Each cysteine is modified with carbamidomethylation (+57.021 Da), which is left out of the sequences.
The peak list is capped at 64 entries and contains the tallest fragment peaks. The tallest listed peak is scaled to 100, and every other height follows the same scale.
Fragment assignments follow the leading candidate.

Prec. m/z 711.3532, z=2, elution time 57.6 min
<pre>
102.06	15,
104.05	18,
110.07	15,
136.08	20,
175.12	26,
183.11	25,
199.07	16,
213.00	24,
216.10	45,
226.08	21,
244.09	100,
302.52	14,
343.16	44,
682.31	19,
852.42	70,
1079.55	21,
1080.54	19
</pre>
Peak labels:
ion	m/z
imm. E	102.06
imm. Y	136.08
y1	175.12
a2	216.10
b2-H2O	226.08
b2	244.09
b3	343.16
y5	682.31
y7	852.42
y9	1079.55
Ranked matches:
- NEVNLGITENYR [90%]
Modifications: none | Elemental formula: C60H96N18O22 | Monoisotopic mass: 1420.6947 Da | Precursor mass error: -2.0 ppm | Cleavages seen: 5 of 11

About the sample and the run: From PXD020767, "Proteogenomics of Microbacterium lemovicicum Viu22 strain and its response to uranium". Organism(s): Microbacterium sp. LEw-1055. Conditions of this sample: strain: Viu22. The protein sample was treated with trypsin for digestion. MS used: Q Exactive HF.